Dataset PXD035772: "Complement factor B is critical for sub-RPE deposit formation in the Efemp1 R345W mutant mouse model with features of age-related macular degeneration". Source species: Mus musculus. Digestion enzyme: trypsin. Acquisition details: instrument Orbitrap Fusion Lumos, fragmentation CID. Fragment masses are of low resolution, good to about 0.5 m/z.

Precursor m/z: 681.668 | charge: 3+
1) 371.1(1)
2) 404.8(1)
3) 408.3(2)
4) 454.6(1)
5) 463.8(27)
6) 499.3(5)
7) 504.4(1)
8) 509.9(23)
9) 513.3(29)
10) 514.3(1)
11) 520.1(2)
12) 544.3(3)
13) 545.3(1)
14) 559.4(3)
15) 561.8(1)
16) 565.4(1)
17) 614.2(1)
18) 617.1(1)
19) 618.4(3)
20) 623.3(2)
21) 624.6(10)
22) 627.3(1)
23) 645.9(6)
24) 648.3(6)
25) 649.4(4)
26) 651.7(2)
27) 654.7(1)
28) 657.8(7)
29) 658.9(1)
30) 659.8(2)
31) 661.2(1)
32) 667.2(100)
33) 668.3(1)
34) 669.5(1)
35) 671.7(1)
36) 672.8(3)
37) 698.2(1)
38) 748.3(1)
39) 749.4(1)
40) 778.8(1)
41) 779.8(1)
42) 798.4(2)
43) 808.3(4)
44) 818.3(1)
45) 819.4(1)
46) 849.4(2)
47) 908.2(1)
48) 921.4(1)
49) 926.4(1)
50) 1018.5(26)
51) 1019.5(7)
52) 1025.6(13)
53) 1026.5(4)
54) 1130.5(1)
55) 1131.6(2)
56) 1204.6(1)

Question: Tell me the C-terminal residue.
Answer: R, that is, arginine.

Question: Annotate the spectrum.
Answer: 648.3 -> y6, 808.3 -> y7, 1018.5 -> y9, 509.9 -> y9++, 559.4 -> y10++, 463.8 -> b6++, 1025.6 -> b7, 513.3 -> b7++, 618.4 -> b9++, 1019.5 -> y9 iso1, 1026.5 -> b7 iso1

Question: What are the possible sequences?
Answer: (tmt)-HSQSEQVPLC(cam)PTGMSR, 99%

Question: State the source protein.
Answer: Type IV collagen alpha 6 chain (Col4a6, Q9ESQ1), residues 1473 to 1488.